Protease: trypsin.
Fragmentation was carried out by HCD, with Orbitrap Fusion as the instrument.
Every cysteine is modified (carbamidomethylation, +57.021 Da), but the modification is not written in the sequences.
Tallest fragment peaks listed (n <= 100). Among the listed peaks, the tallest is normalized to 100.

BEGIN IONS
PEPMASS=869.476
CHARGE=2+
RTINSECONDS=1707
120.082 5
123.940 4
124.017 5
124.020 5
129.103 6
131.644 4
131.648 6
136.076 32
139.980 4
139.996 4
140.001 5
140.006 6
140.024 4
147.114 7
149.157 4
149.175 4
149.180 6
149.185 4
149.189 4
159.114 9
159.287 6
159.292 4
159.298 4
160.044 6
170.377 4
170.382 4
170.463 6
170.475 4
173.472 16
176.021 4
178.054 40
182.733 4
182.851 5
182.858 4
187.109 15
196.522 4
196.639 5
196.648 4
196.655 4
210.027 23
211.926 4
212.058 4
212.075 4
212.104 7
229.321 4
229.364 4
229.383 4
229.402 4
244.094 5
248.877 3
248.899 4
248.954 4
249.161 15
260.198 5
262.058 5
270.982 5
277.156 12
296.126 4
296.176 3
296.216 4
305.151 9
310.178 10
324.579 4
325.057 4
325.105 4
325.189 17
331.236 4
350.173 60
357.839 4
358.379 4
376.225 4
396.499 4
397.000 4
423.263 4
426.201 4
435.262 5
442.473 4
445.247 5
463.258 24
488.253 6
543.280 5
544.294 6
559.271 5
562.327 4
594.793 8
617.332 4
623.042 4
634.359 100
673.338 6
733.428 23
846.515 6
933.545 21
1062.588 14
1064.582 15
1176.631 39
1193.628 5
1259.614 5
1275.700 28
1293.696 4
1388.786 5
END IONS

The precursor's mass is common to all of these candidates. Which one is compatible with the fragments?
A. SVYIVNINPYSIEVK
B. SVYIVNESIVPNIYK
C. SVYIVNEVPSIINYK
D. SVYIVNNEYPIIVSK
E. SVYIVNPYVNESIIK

Choice B (SVYIVNESIVPNIYK). Compare the matched b and y ions: 9 for A, 15 for B, 11 for C, 9 for D and 10 for E.

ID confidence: almost certain, 99%
Ions assigned: 634.359 = y5, 350.173 = b3, 1176.631 = y10, 136.076 = Imm-Y, 1275.700 = y11, 463.258 = b4, 733.428 = y6, 933.545 = y8, 325.189 = internal PNI, 249.161 = internal YI-CO, 187.109 = b2, 1062.588 = y9, 277.156 = internal YI, 310.178 = y2, 159.114 = a2, 212.104 = internal PN, 147.114 = y1, 846.515 = y7, 129.103 = y1-H2O, 488.253 = internal PNIY, 435.262 = a4, 1388.786 = y12, 244.094 = internal NE, 445.247 = b4-H2O, 562.327 = b5, 376.225 = internal VYI, 423.263 = y3, 617.332 = y5-NH3
Probable second peptide in the scan: KGQMVEPFAEAAFALK, 2+, precursor 868.96. Ions: 260.198 = y2, 331.236 = y3, 544.294 = b5, 673.338 = b6, 1064.582 = y10, 1193.628 = y11, 1259.614 = b12